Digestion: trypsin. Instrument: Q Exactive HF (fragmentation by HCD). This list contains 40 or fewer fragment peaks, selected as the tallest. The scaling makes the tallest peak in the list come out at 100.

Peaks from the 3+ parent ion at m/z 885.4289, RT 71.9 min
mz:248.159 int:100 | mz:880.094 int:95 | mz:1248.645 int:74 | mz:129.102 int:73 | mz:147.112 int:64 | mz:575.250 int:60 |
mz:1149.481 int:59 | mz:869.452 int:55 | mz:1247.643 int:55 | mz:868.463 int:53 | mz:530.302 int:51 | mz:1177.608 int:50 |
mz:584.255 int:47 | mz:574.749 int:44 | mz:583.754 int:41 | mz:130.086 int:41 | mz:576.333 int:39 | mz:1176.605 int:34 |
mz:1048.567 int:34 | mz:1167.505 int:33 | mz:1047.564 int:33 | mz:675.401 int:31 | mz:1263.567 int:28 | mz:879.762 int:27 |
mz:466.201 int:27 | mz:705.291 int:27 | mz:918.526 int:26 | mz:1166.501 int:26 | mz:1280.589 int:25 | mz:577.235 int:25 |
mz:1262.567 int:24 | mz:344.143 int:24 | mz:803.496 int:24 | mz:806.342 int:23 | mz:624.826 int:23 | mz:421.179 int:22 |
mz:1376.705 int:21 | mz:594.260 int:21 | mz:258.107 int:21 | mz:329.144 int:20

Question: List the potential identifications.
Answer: QEAHQQTLDDLQAEEDKVNTLTK 0.99

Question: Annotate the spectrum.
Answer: 147.112 -> y1; 248.159 -> y2; 576.333 -> y5; 675.401 -> y6; 803.496 -> y7; 918.526 -> y8; 1047.564 -> y9; 1176.605 -> y10; 1247.643 -> y11; 258.107 -> b2; 329.144 -> b3; 466.201 -> b4; 594.260 -> b5; 1166.501 -> b10; 583.754 -> b10^2; 129.102 -> y1-18; 130.086 -> y1-17; 577.235 -> b5-17; 705.291 -> b6-17; 806.342 -> b7-17; 1149.481 -> b10-17; 574.749 -> b10-18^2; 1262.567 -> b11-17; 879.762 -> parent-17^3; 344.143 -> internal LDD; 575.250 -> b10-18^2 isotope; 584.255 -> b10^2 isotope; 1048.567 -> y9 isotope; 1167.505 -> b10 isotope; 1248.645 -> y11 isotope; 1263.567 -> b11-17 isotope

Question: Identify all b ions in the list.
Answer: b2, b3, b4, b5 and b10.

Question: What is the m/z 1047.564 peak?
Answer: The peak at m/z 1047.564 comes from y9, that is, the last 9 residues (EDKVNTLTK), charge 1+.

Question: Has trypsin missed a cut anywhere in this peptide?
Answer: It contains 1, located after K17.

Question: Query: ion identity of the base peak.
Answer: The ion y2 gives the peak at m/z 248.159; it corresponds to the last 2 residues (TK), charge 1+.